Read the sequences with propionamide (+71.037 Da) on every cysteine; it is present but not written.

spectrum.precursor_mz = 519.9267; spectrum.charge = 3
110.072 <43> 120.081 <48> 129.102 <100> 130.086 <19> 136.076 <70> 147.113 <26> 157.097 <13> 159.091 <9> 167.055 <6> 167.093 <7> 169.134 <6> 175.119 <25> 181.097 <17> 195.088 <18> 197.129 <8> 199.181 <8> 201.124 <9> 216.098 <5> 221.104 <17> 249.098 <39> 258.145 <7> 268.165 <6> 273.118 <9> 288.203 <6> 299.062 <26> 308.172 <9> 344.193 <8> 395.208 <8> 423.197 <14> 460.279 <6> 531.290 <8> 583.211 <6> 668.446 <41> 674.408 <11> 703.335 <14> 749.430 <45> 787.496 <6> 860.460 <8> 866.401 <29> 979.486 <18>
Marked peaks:
175.119  y1 +R
531.290  y4 +NLE
703.335  y6 +GD
866.401  y7 +Y
979.486  y8 +I
157.097  b2 +GV
129.102  a2
167.093  internal-GH-CO
195.088  internal-GH
308.172  internal-LGH
423.197  internal-DLGH
110.072  imm. H
136.076  imm. Y
Proposed peptides:
* GVDLGHIYGDNLER, 90%
Molecular formula: C67H104N20O23
Calculated mass: 1556.7583 Da
Precursor error: -0.0 ppm
Intensity explained: 47%
Bonds covered: 6 of 13
Protein: Prostaglandin G/H synthase 1 (PTGS1, P23219)
Protein positions: 226-239
Protein's organism: Homo sapiens
Neutral mass: 1556.758 Da
Peptide ends: one end was not made by the enzyme
Order not fixed by the main ion series: G1-V2, D3-H6, G9-D10, N11-E13

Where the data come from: Organism: Homo sapiens. Sample conditions: material: cerebral thrombus; clinical group: acute ischemic stroke with large vessel occlusion; treatment: mechanical thrombectomy; extract: gel portion 130-40 kDa, in-gel tryptic digest. The peptides come from proteins digested with trypsin. Spectra were acquired by HCD fragmentation; the instrument was Q Exactive.